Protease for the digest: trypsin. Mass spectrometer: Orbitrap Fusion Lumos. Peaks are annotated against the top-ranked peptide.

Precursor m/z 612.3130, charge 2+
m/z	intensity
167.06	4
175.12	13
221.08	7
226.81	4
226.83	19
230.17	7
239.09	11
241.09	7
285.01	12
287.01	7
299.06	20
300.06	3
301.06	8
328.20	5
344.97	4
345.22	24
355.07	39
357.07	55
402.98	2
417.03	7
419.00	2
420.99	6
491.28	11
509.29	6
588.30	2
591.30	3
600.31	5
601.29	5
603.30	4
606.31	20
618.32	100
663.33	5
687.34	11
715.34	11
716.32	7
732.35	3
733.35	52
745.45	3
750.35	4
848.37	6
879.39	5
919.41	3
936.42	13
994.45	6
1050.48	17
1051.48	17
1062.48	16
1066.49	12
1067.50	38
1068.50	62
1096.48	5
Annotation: 175.12 is y1 +R | 345.22 is y3 +GL | 618.32 is y6 +GSE | 733.35 is y7 +N(deam) | 848.37 is y8 +D | 491.28 is b2 +(tmtpro)-AD | 606.31 is b3 +N(deam) | 663.33 is b4 +G | 879.39 is b6 +SE | 936.42 is b7 +G | 328.20 is y3-NH3 | 600.31 is y6-H2O | 601.29 is y6-NH3 | 715.34 is y7-H2O | 716.32 is y7-NH3 | 732.35 is b5-H2O | 603.30 is precursor-H2O^2
Proposed peptide: (tmtpro)-ADN(deam)GSEGLR
Confidence: firm
PTMs: a TMTpro tag on the N-terminus and deamidation on N3
Calculated monoisotopic mass: 1222.6114 Da
Cleavages seen: 7 of 8